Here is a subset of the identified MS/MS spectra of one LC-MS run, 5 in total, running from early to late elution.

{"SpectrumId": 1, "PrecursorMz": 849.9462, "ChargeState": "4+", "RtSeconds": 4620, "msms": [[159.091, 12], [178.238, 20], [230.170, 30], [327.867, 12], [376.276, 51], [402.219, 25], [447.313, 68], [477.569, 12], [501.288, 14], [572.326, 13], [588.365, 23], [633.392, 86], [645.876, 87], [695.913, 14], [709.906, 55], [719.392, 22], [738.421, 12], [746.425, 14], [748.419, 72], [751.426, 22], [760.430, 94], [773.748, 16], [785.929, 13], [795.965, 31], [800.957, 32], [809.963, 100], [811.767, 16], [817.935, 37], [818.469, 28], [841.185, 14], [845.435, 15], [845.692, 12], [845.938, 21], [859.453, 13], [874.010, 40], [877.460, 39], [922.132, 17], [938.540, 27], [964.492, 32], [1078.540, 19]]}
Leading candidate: GDVAFVK[+229.1629]DQTVK[+229.1629]ENTGGNNSEDWAK[+229.1629]
Confidence: strong
Lower-ranked matches: none in contention
Annotated peaks: 159.091: W immonium | 230.170: cleaved tag | 376.276: y1 | 447.313: y2 | 633.392: y3 | 748.419: y4 | 773.748: b18+++ | 811.767: b19+++ | 845.692: p-NH3++++ | 845.938: p-NH3++++ isotope | 859.453: y5-H2O | 874.010: b12++ | 877.460: y5 | 922.132: b22+++ | 938.540: b13++ | 964.492: y6 | 1078.540: y7

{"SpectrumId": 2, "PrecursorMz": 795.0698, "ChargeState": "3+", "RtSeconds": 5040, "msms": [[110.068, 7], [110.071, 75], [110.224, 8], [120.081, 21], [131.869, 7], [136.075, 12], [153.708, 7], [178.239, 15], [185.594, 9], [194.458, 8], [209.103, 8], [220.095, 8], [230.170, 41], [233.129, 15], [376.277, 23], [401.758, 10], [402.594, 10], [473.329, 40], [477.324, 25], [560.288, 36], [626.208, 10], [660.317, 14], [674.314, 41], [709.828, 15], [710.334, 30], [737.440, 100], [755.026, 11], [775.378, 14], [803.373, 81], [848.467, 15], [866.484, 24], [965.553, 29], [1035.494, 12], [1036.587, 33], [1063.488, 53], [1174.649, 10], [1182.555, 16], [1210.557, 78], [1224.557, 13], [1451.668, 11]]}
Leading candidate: [+229.1629]-SQN[+0.9840]GGEPYFHAVEPYTK[+229.1629]
Confidence: strong
Lower-ranked matches: none in contention
Annotated peaks: 110.071: H immonium | 120.081: F immonium | 136.075: Y immonium | 209.103: HA internal | 230.170: cleaved tag | 376.277: y1 | 477.324: y2 | 560.288: b3 | 674.314: b10++ | 709.828: b11++ | 737.440: y4 | 775.378: a6 | 803.373: b6 | 848.467: y5-H2O | 866.484: y5 | 965.553: y6 | 1035.494: a8 | 1036.587: y7 | 1063.488: b8 | 1210.557: b9

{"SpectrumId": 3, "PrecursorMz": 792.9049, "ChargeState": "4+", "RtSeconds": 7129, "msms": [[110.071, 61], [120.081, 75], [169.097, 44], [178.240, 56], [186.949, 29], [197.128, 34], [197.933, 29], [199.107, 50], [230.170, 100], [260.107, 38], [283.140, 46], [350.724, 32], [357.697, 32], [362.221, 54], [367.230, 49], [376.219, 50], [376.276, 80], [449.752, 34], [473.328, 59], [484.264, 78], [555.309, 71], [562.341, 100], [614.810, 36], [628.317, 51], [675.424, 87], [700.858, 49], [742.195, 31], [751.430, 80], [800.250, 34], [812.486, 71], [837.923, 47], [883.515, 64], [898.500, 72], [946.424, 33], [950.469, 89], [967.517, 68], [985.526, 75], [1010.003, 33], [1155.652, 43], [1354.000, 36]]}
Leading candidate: [+229.1629]-HTSPVFSPANPESSVEDC[+57.0215]LAHLGEK[+229.1629] selected as M+2
Confidence: very strong
Lower-ranked matches: none in contention
Annotated peaks: 110.071: H immonium | 120.081: F immonium | 169.097: PA internal | 197.128: PV internal | 230.170: cleaved tag | 283.140: PAN internal | 367.230: b1 | 376.219: b5++ | 376.276: y1 | 449.752: b6++ | 484.264: b7-H2O++ | 555.309: b3 | 562.341: y3 | 675.424: y4 | 700.858: y10++ | 751.430: b5 | 812.486: y5 | 883.515: y6 | 898.500: b6 | 950.469: y15++ | 967.517: b7-H2O | 985.526: b7

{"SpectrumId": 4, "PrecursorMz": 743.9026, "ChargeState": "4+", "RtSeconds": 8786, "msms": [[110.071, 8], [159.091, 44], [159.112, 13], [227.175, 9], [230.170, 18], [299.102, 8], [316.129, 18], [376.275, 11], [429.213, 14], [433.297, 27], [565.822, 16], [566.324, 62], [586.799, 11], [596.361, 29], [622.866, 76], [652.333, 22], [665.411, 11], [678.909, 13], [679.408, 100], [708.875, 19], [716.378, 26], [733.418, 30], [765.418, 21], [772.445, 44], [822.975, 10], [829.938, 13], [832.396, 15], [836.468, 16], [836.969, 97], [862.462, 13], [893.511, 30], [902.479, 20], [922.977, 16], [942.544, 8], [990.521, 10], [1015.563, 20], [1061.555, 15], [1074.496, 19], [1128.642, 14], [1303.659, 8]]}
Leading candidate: SVGGK[+229.1629]EDLIWELLNQAQEHYGK[+229.1629]
Confidence: very strong
Lower-ranked matches: none in contention
Annotated peaks: 110.071: H immonium | 159.091: W immonium | 159.112: a2 | 230.170: cleaved tag | 376.275: y1 | 429.213: IWE internal | 433.297: y2 | 586.799: y8-NH3++ | 596.361: y3 | 652.333: y9++ | 708.875: y10++ | 733.418: y4 | 765.418: y11++ | 829.938: y12++ | 862.462: y5 | 902.479: b7 | 922.977: y13++ | 990.521: y6 | 1015.563: b8 | 1061.555: y7 | 1128.642: b9 | 1303.659: y9

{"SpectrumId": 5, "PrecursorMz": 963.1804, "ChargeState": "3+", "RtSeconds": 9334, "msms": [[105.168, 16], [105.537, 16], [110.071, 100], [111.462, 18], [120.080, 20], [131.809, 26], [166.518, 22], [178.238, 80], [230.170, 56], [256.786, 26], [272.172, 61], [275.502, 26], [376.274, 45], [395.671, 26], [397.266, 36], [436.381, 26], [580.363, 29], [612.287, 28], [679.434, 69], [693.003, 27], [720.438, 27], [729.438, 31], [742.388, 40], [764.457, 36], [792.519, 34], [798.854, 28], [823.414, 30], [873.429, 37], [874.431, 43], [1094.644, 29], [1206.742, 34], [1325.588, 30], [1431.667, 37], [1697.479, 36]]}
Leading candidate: [+229.1629]-GPPVVLEATLHLAEIEDMPPFEPR selected as M+1
Confidence: strong
Lower-ranked matches: none in contention
Annotated peaks: 110.071: H immonium | 120.080: F immonium | 230.170: cleaved tag | 272.172: y2 | 580.363: b4 | 679.434: b5 | 742.388: y6 | 764.457: b13++ | 792.519: b6 | 873.429: y7 | 874.431: y7 isotope

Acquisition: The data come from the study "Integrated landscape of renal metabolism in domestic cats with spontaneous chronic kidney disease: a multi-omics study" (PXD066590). The biological source of the sample is Felis catus. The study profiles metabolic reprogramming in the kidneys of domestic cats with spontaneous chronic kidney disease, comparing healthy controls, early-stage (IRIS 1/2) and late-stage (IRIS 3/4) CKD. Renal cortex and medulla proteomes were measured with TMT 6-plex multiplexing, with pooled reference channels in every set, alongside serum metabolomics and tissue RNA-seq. Sample details: material: kidney medulla. The proteins underwent trypsin digestion. Data were collected on Orbitrap Fusion Lumos.